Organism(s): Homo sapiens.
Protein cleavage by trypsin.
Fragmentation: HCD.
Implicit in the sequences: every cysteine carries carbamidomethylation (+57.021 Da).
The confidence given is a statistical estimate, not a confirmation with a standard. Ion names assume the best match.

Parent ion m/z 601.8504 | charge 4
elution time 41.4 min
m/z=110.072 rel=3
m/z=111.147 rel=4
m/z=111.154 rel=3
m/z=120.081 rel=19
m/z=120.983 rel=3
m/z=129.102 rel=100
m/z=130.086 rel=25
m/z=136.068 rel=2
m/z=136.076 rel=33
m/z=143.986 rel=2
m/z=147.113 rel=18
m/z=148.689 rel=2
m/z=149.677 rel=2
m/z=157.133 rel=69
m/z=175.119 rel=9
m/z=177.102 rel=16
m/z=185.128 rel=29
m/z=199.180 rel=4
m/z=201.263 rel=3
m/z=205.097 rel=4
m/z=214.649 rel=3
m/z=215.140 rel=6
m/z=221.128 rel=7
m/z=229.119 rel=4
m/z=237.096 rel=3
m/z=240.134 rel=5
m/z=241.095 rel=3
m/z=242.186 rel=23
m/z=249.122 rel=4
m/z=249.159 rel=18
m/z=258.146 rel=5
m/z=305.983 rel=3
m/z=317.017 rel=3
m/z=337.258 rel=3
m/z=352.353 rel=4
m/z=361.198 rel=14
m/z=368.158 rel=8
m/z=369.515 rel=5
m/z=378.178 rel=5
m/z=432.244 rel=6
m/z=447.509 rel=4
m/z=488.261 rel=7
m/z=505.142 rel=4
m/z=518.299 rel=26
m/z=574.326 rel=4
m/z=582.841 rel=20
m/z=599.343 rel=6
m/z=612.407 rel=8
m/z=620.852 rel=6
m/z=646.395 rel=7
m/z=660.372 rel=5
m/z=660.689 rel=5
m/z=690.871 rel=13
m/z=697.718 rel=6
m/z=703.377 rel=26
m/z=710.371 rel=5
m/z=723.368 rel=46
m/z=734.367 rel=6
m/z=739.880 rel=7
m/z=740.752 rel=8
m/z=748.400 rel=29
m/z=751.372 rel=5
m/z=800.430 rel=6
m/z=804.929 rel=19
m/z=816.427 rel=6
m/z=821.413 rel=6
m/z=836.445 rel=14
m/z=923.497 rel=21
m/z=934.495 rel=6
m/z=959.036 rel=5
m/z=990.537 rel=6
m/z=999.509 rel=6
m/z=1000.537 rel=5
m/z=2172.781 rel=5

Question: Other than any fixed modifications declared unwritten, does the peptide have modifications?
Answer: No.

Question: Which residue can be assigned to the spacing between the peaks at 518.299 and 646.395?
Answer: The peaks are 128.096 apart, matching lysine (K) with residue mass 128.095.

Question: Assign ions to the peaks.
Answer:
129.102 → y1-H2O
157.133 → a2
136.076 → imm(Y)
185.128 → b2
748.400 → y13++
518.299 → y5
130.086 → y1-NH3
242.186 → y2-H2O
923.497 → y8
582.841 → y10++
804.929 → y14++
147.113 → y1
690.871 → y12++
740.752 → y19+++
646.395 → y6
739.880 → y13-NH3++
620.852 → b11++
660.372 → y17+++
240.134 → internal EK-H2O
258.146 → internal EK
574.326 → y10-NH3++
229.119 → internal LD

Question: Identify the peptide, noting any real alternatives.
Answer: ALLKLEKLDTDLKNYKGNSIK 0.99

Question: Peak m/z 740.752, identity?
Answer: m/z: 740.752 | Ion: y19+++ | Description: the last 19 residues (LKLEKLDTDLKNYKGNSIK), charge 3+

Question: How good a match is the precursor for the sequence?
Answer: Referenced to the computed m/z of 601.8507, the error is -0.5 ppm.

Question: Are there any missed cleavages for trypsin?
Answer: It contains 4, located after K4, K7, K13 and K16.